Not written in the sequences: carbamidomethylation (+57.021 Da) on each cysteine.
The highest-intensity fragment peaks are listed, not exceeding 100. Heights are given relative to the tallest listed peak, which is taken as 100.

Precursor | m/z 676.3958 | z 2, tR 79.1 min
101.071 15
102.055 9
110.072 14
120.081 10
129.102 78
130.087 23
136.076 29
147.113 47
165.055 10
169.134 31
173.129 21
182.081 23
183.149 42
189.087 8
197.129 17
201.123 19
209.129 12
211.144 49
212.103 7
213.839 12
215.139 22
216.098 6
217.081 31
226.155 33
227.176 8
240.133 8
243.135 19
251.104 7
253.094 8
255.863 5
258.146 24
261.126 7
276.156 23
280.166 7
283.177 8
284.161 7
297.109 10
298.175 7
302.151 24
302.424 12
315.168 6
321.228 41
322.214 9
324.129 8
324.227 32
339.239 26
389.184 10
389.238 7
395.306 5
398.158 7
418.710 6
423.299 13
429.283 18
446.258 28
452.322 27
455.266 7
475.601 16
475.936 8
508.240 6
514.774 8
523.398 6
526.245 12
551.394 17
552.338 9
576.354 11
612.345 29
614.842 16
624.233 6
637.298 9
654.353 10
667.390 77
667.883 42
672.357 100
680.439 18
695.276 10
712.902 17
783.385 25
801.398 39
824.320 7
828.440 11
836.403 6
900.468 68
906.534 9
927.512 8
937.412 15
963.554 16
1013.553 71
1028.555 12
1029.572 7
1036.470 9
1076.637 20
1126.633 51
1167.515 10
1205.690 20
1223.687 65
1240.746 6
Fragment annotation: y1+ +K at 147.113; y2+ +E at 276.156; y3+ +L at 389.238; y4+ +G at 446.258; y6+ +PE at 672.357; y7+ +E at 801.398; y8+ +V at 900.468; y9+ +L at 1013.553; y10+ +L at 1126.633; y11+ +P at 1223.687; y11++ at 612.345; b2+ +KP at 226.155; b3+ +L at 339.239; b4+ +L at 452.322; b5+ +V at 551.394; b6+ +E at 680.439; b8+ +PE at 906.534; b9+ +G at 963.554; b10+ +L at 1076.637; b11+ +E at 1205.690; y1-H2O+ at 129.102; y1-NH3+ at 130.087; y2-H2O+ at 258.146; y6-H2O+ at 654.353; y7-H2O+ at 783.385; b2-NH3+ at 209.129; b3-H2O+ at 321.228; b3-NH3+ at 322.214; a5+ at 523.398; parent-H2O++ at 667.390; parent-NH3++ at 667.883; int(PL-CO) at 183.149; int(PL) at 211.144; int(LE-CO) at 215.139; int(LL) at 227.176; int(LE) at 243.135; int(PLL) at 324.227; int(PLLV) at 423.299; int(PLLVE) at 552.338; E immonium at 102.055
Best match: KPLLVEPEGLEK [high, 99%]
Modifications: none
Elemental formula: C62H106N14O19
Monoisotopic mass: 1350.7759 Da
Error: +0.9 ppm
Matched intensity: 66%
Cleavages seen: 10 of 11
Specificity: one end was not made by the enzyme
Stretches of unproven order: P7-E8

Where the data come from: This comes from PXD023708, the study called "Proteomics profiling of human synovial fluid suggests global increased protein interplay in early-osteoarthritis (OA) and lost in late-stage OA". organism=Homo sapiens. Conditions of this sample: material: synovial fluid; clinical group: knee osteoarthritis. The protein sample was treated with trypsin for digestion. Acquisition details: instrument Q Exactive HF-X, fragmentation HCD.